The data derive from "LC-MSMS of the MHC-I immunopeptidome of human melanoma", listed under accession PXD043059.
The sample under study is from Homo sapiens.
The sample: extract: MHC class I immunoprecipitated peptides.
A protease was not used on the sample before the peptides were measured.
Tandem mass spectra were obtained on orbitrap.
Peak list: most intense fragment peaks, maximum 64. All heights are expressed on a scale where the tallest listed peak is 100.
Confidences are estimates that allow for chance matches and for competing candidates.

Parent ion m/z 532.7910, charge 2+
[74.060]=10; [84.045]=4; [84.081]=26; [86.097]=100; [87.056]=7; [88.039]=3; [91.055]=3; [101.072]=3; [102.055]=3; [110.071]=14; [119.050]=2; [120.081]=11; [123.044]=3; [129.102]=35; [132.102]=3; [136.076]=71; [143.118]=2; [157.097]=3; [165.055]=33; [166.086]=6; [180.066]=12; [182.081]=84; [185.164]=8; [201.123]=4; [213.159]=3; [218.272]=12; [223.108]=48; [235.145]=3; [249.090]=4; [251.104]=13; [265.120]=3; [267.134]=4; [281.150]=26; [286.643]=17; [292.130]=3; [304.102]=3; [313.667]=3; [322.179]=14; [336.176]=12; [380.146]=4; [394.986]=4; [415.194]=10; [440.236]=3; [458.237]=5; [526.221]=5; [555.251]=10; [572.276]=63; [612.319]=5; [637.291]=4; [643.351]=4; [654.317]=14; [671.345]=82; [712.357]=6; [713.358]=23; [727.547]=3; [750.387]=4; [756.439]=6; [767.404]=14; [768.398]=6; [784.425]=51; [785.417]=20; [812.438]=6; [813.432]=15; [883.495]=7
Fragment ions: 182.081 y1 | 281.150 y2 | 458.237 b4 | 572.276 b5 | 286.643 b5²⁺ | 671.345 b6 | 336.176 b6²⁺ | 784.425 b7 | 883.495 b8 | 555.251 b5-NH3 | 654.317 b6-NH3 | 767.404 b7-NH3 | 643.351 a6 | 756.439 a7 | 185.164 int(VL-CO) | 213.159 int(VL) | 415.194 int(SNNV) | 84.045 imm Q-NH3 | 84.081 imm K-NH3 | 86.097 imm L/I | 87.056 imm N | 101.072 imm Q | 136.076 imm Y
Best match: KQSNNVLVY 99%
Formula: C47H77N13O15 | Calculated mass: 1063.5662 Da | Bond coverage: 5 of 8 | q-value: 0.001 | From protein: M-phase phosphoprotein 8 (MPHOSPH8, Q99549) | Position in protein: 708-716 | Protein's organism: Homo sapiens | Precursor neutral mass: 1063.567 Da